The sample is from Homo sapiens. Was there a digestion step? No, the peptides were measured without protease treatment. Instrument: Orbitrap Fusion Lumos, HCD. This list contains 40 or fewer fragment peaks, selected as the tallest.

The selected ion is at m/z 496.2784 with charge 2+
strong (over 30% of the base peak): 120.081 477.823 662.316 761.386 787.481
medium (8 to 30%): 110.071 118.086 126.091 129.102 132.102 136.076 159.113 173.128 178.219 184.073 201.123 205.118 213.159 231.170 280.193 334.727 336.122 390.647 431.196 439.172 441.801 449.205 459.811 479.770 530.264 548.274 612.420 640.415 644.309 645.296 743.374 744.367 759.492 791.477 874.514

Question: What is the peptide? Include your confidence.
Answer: SM[Oxidation]TLVNVLV - firm, 99%

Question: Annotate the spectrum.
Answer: 118.086 y(1) | 213.159 y(2)-H2O | 231.170 y(2) | 336.122 b(3) | 431.196 b(4)-H2O | 449.205 b(4) | 530.264 b(5)-H2O | 548.274 b(5) | 644.309 b(6)-H2O | 645.296 b(6)-NH3 | 662.316 b(6) | 743.374 b(7)-H2O | 744.367 b(7)-NH3 | 761.386 b(7)

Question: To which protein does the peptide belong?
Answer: Armadillo repeat-containing protein 8 (ARMC8, Q8IUR7), residues 223 to 231.

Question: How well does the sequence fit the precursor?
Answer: The error is +0.3 ppm, given a calculated m/z of 496.2783.